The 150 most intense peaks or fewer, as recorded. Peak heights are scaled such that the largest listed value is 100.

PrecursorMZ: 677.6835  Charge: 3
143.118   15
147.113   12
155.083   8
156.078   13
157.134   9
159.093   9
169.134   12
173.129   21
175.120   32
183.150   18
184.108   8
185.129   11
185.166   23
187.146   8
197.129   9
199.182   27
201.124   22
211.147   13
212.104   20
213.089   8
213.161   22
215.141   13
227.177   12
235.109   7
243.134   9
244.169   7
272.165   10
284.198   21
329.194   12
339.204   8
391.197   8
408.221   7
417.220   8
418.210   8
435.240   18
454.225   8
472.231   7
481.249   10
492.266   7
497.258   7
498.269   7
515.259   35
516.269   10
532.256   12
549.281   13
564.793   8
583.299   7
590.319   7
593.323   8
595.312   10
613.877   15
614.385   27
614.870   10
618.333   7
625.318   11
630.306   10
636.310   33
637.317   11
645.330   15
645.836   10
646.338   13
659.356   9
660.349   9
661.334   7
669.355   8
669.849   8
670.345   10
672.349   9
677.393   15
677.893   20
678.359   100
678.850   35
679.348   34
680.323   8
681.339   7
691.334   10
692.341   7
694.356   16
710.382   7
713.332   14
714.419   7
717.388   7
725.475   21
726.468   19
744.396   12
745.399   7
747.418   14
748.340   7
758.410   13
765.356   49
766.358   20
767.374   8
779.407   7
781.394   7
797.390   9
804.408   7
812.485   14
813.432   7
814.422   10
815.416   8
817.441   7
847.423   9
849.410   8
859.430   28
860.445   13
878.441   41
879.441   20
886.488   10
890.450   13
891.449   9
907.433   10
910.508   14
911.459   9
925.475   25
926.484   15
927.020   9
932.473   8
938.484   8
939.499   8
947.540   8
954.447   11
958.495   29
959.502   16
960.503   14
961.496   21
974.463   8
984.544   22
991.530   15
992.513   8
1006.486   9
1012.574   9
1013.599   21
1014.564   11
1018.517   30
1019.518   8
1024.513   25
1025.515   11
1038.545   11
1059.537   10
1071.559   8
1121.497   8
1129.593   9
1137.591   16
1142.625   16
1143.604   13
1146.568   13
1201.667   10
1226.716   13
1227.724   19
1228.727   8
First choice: K[Formyl]DPELWGSVLLESNPYR
Estimated probability: 85%
Close rivals: [Formyl]-KDPELWGSVLLESNPYR, 5%
The peaks do not settle the modification site.
Molecular formula: C92H139N23O29 | Precursor error: +8.7 ppm | Explained intensity: 17% | Taxon: Homo sapiens | Measured neutral mass: 2030.029 Da | Order not shown by the fragments: K1-W6, G7-V9
Fragment annotation (top candidate):
y1 +R	175.120
y3 +PY	435.240
y4 +N	549.281
y5 +S	636.310
y6 +E	765.356
y7 +L	878.441
y8 +L	991.530
b6	797.390
b15^2+	847.423
y3-NH3	418.210
y4-NH3	532.256
y6-NH3	748.340
y7-H2O	860.445
y13-H2O^2+	758.410
b11-NH3^2+	625.318
immonium W	159.093
y5 M+1	637.317
y6 M+1	766.358
y7 M+1	879.441

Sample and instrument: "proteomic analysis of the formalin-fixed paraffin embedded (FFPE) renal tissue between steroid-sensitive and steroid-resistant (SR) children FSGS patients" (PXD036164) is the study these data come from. Organism of origin: Homo sapiens. Conditions of this sample: material: kidney biopsy, formalin-fixed paraffin-embedded; clinical group: focal segmental glomerulosclerosis (children). The protease here was trypsin. Note that the data were acquired on Q Exactive HF with HCD fragmentation.